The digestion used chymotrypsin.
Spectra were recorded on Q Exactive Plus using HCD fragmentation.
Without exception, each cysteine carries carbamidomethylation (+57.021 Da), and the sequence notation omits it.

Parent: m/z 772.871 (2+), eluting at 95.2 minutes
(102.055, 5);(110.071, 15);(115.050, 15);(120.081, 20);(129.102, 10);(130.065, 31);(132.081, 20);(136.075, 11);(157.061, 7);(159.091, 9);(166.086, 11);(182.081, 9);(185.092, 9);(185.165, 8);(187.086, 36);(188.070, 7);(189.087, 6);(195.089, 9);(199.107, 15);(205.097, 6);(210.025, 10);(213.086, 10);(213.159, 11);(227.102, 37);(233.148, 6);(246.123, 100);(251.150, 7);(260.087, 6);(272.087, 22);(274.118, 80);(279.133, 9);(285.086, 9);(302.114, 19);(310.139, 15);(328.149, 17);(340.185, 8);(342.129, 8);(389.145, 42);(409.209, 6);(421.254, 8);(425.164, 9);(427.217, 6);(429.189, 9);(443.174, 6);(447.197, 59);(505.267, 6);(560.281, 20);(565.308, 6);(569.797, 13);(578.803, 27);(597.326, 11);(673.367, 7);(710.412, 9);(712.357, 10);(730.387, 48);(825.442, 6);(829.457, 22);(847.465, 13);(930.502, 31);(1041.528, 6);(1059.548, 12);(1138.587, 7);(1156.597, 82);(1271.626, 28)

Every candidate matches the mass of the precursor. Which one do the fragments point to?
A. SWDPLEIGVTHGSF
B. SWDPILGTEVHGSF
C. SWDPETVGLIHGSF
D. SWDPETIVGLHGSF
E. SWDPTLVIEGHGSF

Pick C, SWDPETVGLIHGSF. b and y ions matched in the spectrum: 10 for A, 10 for B, 14 for C, 12 for D and 10 for E.

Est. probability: 99%
Assigned peaks: a2 at 246.12, y11 at 1156.60, b2 at 274.12, y4 at 447.20, y7 at 730.39, b3 at 389.15, int(PE) at 227.10, y9 at 930.50, y12 at 1271.63, y11++ at 578.80, y8 at 829.46, y5 at 560.28, immonium F at 120.08, int(WD) at 302.11, int(PET) at 328.15, immonium H at 110.07, int(PE-CO) at 199.11, y3 at 310.14, y11-H2O++ at 569.80, y10 at 1059.55, y1 at 166.09, int(PETVGL) at 597.33, int(DP) at 213.09, y4-H2O at 429.19, immonium W at 159.09, int(DP-CO) at 185.09, int(HG) at 195.09, int(DPE) at 342.13, int(GLIH) at 421.25, int(IH) at 251.15, y6 at 673.37, y11-H2O at 1138.59, y10-H2O at 1041.53, int(DPET) at 443.17, int(PETV) at 427.22, immonium E at 102.06